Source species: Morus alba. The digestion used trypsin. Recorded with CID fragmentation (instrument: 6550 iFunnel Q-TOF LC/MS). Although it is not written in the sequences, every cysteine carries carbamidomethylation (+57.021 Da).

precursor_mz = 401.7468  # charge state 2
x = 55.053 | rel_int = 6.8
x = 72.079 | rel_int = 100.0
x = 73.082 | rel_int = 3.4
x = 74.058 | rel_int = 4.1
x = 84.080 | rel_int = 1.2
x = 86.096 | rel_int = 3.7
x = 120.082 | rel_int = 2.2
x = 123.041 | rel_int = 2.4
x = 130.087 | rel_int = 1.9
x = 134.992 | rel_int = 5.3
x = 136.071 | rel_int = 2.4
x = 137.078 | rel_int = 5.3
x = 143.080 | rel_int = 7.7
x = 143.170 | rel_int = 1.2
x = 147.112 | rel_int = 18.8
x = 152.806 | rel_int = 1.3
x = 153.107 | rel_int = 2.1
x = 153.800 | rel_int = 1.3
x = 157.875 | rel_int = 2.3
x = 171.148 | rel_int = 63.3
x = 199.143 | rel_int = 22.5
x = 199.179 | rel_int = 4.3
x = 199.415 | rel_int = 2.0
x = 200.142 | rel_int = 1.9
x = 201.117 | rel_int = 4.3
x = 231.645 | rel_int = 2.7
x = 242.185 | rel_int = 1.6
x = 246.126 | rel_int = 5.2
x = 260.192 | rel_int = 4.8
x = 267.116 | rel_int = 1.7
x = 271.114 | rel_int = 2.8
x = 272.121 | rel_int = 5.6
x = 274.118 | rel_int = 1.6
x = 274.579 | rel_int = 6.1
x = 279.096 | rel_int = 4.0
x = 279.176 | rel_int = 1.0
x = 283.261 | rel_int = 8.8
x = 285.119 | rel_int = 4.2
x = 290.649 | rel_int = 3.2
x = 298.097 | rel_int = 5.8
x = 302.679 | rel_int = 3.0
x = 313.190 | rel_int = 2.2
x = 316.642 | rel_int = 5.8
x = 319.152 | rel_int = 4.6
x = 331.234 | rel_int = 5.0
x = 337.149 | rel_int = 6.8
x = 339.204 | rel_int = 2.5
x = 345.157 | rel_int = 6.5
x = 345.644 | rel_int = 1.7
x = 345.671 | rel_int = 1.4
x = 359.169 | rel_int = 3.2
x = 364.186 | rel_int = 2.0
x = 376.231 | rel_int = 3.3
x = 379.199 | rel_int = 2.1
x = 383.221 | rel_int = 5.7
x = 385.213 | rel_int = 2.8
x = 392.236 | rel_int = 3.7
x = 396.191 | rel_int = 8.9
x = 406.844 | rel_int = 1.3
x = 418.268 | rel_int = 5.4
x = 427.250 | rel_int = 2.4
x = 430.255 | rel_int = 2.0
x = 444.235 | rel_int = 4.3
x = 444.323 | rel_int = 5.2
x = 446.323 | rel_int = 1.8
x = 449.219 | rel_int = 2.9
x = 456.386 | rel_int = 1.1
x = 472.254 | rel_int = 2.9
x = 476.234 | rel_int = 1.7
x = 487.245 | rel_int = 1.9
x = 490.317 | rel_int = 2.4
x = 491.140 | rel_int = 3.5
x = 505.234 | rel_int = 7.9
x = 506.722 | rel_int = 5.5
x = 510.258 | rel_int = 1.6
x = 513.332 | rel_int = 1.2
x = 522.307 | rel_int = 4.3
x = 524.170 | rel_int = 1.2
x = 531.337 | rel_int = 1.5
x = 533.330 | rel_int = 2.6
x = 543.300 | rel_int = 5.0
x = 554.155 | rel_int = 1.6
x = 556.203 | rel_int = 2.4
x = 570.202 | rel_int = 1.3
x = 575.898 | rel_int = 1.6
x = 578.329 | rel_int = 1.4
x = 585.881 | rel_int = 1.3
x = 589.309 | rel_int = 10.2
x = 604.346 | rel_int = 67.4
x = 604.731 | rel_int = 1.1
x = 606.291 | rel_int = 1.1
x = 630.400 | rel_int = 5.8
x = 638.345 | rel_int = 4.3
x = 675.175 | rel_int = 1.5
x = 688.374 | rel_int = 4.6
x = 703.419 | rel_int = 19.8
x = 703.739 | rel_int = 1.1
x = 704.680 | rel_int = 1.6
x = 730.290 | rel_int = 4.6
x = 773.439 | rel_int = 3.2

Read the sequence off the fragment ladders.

The precursor, m/z 401.7468 with charge state 2+, has neutral mass 801.479 Da.

y series | from C-terminus | start H2O + H+ (19.018):
y1 147.112: +128.094 = K
y2 260.192: +113.080 = L/I
y3 331.234: +71.042 = A
y4 444.323: +113.089 = L/I
y5 604.346: +160.023 = C(+57.02)
y6 703.419: +99.073 = V
MH+ minus the last y ion: 99.07 = V

b-ion series, N-terminus onward, starting at 1.007 (a proton):
b2 199.143: +198.136 = tentatively V + V
b3 359.169: +160.026 = C(+57.02)
b4 472.254: +113.085 = L/I
b5 543.300: +71.046 = A
Taking water and the last b ion from MH+ leaves 241.18 = maybe K + L/I; order not shown

Answer: the peptide is VVCLAIK, with calculated mass 801.478 Da. Note that the steps do not separate L from I.

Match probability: 99%
Peak assignments: 72.079 (V immonium) | 73.082 (V immonium 13C) | 84.080 (K-NH3 immonium) | 86.096 (L/I immonium) | 130.087 (y1-NH3) | 147.112 (y1) | 171.148 (a2) | 199.143 (b2) | 242.185 (y2-H2O) | 260.192 (y2) | 302.679 (y5(2+)) | 331.234 (y3) | 345.157 (int. CLA) | 359.169 (b3) | 444.323 (y4) | 472.254 (b4) | 543.300 (b5) | 604.346 (y5) | 703.419 (y6)